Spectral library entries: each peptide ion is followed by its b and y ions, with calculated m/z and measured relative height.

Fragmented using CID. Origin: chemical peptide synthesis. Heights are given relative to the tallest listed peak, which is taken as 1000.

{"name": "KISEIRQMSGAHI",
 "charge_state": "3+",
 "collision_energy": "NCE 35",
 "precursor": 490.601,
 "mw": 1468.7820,
 "msms": [[199.113, 2, "y4++"], [242.186, 18, "b2+"], [269.161, 37, "y2+"], [286.176, 1, "b5++"], [308.150, 1, "y6++"], [329.218, 3, "b3+"], [340.198, 5, "y3+"], [364.227, 7, "b6++"], [372.179, 4, "y7++"], [397.219, 11, "y4+"], [428.256, 6, "b7++"], [450.229, 25, "y8++"], [458.261, 51, "b4+"], [484.251, 31, "y5+"], [493.776, 1, "b8++"], [506.771, 295, "y9++"], [537.292, 5, "b9++"], [565.803, 11, "b10++"], [571.293, 34, "y10++"], [571.345, 34, "b5+"], [601.322, 234, "b11++"], [614.809, 1000, "y11++"], [615.292, 1000, "y6+"], [669.851, 309, "b12++"], [671.351, 879, "y12++"], [727.446, 4, "b6+"], [743.350, 7, "y7+"], [855.505, 1, "b7+"], [899.452, 3, "y8+"], [1012.536, 1, "y9+"], [1073.577, 18, "b9+"], [1201.636, 2, "b11+"], [1228.610, 1, "y11+"]]}

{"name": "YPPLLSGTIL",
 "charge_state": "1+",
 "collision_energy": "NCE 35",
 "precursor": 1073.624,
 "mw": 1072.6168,
 "msms": [[346.234, 3, "y3+"], [358.176, 10, "b3+"], [403.255, 2, "y4+"], [471.260, 90, "b4+"], [490.287, 33, "y5+"], [584.344, 318, "b5+"], [603.371, 125, "y6+"], [671.376, 203, "b6+"], [716.455, 40, "y7+"], [728.398, 113, "b7+"], [813.508, 476, "y8+"], [829.445, 278, "b8+"], [910.561, 355, "y9+"], [942.529, 1000, "b9+"]]}

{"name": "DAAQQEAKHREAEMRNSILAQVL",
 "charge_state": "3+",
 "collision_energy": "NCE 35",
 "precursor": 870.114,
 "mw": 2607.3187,
 "msms": [[258.108, 3, "b3+"], [359.229, 11, "y3+"], [386.167, 8, "b4+"], [430.266, 6, "y4+"], [490.233, 1, "b9++"], [507.309, 1, "y9++"], [514.226, 8, "b5+"], [543.350, 7, "y5+"], [568.284, 15, "b10++"], [632.805, 29, "b11++"], [637.350, 1, "y11++"], [643.268, 14, "b6+"], [656.434, 5, "y6+"], [668.324, 21, "b12++"], [672.869, 2, "y12++"], [714.305, 25, "b7+"], [732.845, 108, "b13++"], [737.390, 4, "y13++"], [743.466, 3, "y7+"], [798.365, 16, "b14++"], [815.441, 59, "y14++"], [842.400, 27, "b8+"], [857.509, 4, "y8+"], [876.416, 15, "b15++"], [883.970, 146, "y15++"], [933.437, 37, "b16++"], [948.018, 30, "y16++"], [976.953, 15, "b17++"], [979.459, 4, "b9+"], [983.536, 87, "y17++"], [1013.610, 13, "y9+"], [1033.495, 181, "b18++"], [1048.057, 36, "y18++"], [1090.037, 329, "b19++"], [1112.087, 89, "y19++"], [1125.556, 512, "b20++"], [1135.560, 14, "b10+"], [1144.651, 39, "y10+"], [1176.116, 50, "y20++"], [1189.585, 1000, "b21++"], [1211.635, 15, "y21++"], [1239.119, 78, "b22++"], [1247.153, 1, "y22++"], [1264.603, 1, "b11+"], [1273.693, 6, "y11+"], [1335.640, 1, "b12+"], [1344.730, 8, "y12+"], [1464.683, 6, "b13+"], [1473.773, 3, "y13+"], [1595.723, 1, "b14+"]]}

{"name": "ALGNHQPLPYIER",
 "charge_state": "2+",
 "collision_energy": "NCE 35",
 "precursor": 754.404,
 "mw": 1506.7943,
 "msms": [[242.150, 2, "b3+"], [304.162, 13, "y2+"], [311.159, 2, "b6++"], [356.193, 5, "b4+"], [416.227, 1, "b8++"], [417.246, 17, "y3+"], [444.253, 1, "y7++"], [493.252, 112, "b5+"], [508.282, 12, "y8++"], [546.285, 2, "b10++"], [576.812, 84, "y9++"], [580.309, 11, "y4+"], [621.310, 370, "b6+"], [633.833, 21, "y10++"], [662.344, 81, "y11++"], [667.349, 2, "b12++"], [677.362, 188, "y5+"], [718.363, 38, "b7+"], [718.886, 38, "y12++"], [790.446, 24, "y6+"], [831.447, 118, "b8+"], [887.499, 1000, "y7+"], [928.500, 4, "b9+"], [1015.557, 209, "y8+"], [1091.563, 20, "b10+"], [1152.616, 40, "y9+"], [1204.647, 26, "b11+"], [1323.680, 8, "y11+"], [1333.690, 43, "b12+"]]}